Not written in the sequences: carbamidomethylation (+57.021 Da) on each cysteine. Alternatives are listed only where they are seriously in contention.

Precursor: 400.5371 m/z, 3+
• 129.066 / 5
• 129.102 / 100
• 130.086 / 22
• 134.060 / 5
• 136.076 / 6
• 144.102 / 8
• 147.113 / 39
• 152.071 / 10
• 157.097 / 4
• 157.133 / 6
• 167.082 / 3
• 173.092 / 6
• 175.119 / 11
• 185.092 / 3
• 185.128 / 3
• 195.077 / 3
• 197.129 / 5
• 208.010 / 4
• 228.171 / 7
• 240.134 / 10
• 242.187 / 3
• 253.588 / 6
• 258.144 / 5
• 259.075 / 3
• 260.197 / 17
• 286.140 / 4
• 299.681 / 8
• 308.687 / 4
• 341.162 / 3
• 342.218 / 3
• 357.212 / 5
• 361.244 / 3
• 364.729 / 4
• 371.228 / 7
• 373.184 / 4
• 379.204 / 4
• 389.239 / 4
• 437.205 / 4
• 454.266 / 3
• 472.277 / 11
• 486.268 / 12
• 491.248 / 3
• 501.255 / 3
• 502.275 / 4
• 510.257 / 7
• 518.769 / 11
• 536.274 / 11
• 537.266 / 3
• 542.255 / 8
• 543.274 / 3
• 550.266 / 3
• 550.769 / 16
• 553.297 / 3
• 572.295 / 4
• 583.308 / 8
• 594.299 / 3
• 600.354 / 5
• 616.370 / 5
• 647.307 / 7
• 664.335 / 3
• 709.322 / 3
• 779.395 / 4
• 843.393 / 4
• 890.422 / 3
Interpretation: VKEYQM(+31.99)ELK
Chance of being right: 85%
Not ruled out: something else (15%)
Modifications: dioxidation on M6; Calculated monoisotopic mass: 1198.5904 Da; Intensity explained: 47%; Cleavages seen: 6 of 8; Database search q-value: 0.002; Source protein: DNA repair protein RAD50 (RAD50, Q92878); Location: 203-211; Taxon: Homo sapiens; Neutral mass: 1198.589 Da; Order not fixed by the main ion series: Y4-M6
Peak identities: 147.113 [y1 +K], 260.197 [y2 +L], 389.239 [y3 +E], 843.393 [y6 +YQM(+31.99)], 550.769 [y8²⁺ +KE], 228.171 [b2 +VK], 357.212 [b3 +E], 129.102 [y1-H2O], 130.086 [y1-NH3], 242.187 [y2-H2O], 371.228 [y3-H2O], 542.255 [y8-NH3²⁺], 136.076 [immonium Y]

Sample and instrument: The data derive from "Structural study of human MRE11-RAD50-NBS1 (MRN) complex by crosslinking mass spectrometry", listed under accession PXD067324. Derived from Homo sapiens. Sample conditions: material: purified recombinant MRN complex with ATM and DNA; strain: Expi293F (expression host); treatment: BS3 crosslinking with 80 bp dsDNA, ATP and ATM; extract: in-gel trypsin digest. Protein digestion was performed with trypsin. Instrument for these spectra: Orbitrap Exploris 480. Note that fragments of known charge are reported as if singly charged.